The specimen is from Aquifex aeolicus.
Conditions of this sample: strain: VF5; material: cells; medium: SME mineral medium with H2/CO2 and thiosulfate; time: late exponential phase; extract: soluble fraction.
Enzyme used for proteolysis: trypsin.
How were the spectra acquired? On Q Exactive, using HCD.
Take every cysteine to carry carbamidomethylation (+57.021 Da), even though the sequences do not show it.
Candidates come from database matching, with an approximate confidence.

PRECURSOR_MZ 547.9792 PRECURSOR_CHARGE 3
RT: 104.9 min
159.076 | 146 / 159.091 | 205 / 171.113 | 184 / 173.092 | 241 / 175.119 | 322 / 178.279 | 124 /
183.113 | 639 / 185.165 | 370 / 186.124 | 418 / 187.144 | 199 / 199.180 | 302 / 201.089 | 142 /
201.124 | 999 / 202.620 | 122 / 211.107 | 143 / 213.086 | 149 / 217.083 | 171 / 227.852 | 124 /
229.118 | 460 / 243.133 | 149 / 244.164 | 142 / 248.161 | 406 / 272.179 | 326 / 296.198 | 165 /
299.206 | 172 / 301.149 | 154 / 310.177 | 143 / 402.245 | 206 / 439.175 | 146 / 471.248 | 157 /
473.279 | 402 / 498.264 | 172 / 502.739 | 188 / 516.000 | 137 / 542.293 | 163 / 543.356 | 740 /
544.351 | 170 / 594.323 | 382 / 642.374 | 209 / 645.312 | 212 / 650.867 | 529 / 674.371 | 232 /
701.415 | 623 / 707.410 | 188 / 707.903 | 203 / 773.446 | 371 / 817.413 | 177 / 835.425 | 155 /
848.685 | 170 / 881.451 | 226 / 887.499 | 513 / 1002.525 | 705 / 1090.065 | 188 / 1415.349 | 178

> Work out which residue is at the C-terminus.
It is lysine (K).

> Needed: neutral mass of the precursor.
The m/z less the proton mass (1.00728), all multiplied by 3, is 1640.916 Da.

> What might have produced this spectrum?
EVILGKN(deam)WGTPVVTK 99%

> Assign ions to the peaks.
internal GT 159.076 | Imm-W 159.091 | internal LG 171.113 | internal GK 186.124 | a2 201.124 | b2-H2O 211.107 | b2 229.118 | y2 248.161 | y5^2 272.179 | internal PVV 296.198 | internal LGK 299.206 | internal GKN(deam) 301.149 | y11^2 594.323 | y12^2 650.867 | y7 701.415 | y13^2 707.410 | y8 887.499 | y9 1002.525